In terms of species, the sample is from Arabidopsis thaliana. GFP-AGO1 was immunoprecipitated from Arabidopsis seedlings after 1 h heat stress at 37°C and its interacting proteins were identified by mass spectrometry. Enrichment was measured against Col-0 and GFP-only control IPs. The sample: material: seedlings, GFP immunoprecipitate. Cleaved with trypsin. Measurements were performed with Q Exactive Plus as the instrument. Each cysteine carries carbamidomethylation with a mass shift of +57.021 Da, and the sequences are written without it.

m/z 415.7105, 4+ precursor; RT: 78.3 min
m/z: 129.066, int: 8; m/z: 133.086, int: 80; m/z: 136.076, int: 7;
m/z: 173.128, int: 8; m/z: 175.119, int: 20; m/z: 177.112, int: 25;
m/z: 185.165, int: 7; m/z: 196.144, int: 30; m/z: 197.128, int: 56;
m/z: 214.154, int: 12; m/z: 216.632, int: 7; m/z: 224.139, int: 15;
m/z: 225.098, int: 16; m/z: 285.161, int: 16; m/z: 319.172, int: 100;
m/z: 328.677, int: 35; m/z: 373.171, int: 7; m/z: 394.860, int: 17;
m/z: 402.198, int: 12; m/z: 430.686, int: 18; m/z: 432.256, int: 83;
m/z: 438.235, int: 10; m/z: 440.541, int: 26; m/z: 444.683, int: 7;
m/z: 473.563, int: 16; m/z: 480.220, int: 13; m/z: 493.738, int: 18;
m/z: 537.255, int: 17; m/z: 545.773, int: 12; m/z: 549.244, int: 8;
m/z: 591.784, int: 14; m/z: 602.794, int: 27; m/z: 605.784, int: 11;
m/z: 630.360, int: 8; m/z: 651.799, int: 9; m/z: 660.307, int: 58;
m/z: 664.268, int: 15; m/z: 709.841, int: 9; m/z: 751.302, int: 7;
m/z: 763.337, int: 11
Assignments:
175.119,y1 +R
319.172,y3 +GS
432.256,y4 +L
216.632,y4^2
285.161,y5^2 +H
328.677,y6^2 +S
545.773,y9^2 +YRD
602.794,y10^2 +N
402.198,y10^3
660.307,y11^2 +D
440.541,y11^3
709.841,y12^2 +V
473.563,y12^3
651.799,y11-NH3^2
224.139,b2-H2O
438.235,b4-H2O
493.738,b8-H2O^2
537.255,b9-H2O^2
605.784,b10-H2O^2
214.154,a2
225.098,SH internal
549.244,DNYR internal
136.076,immonium Y
Putative peptide: QLVDNYRDSHLGSR [0.99]
Modified residues: none | Molecular formula: C69H110N24O24 | Monoisotopic mass: 1658.8125 Da | Backbone bonds with an ion: 9 of 13 | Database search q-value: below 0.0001 | Observed mass: 1658.813 Da